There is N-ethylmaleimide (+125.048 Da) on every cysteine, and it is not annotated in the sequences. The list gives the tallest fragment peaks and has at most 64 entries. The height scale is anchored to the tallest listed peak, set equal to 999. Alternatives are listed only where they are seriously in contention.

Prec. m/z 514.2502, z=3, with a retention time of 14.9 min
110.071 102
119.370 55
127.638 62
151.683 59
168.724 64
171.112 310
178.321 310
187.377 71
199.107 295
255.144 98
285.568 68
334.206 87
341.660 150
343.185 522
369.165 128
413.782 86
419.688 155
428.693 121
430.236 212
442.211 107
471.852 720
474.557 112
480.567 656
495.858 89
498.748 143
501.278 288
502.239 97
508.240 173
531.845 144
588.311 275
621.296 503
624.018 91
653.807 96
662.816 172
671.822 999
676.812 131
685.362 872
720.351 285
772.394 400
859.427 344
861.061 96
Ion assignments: 671.822: y14^2+, 685.362: y7, 480.567: y15^3+, 343.185: y7^2+, 621.296: y13^2+, 772.394: y8, 859.427: y9, 171.112: a2, 199.107: b2, 501.278: y5, 720.351: y15^2+, 588.311: y6, 430.236: y4, 662.816: y14-H2O^2+, 419.688: b9-H2O^2+, 341.660: b7^2+, 498.748: y10^2+, 428.693: b9^2+, 110.071: immonium H, 255.144: y2-NH3
Proposed peptides:
#1 TPTSASHSSPSASAPR (0.99)
Modified residues: none
Precursor mass error: +0.7 ppm
Matched intensity: 71%
Bond coverage: 10 of 15
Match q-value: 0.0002
Protein match: Uncharacterized protein (AAT19DRAFT_14568, A0A2T0A877)
Species: Rhodotorula toruloides
Order not fixed by the main ion series: S4-S6, S13-R16

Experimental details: Species listed for the study: Yarrowia lipolytica and Rhodotorula toruloides. Enzymatic digestion was performed using trypsin. Fragmented using HCD.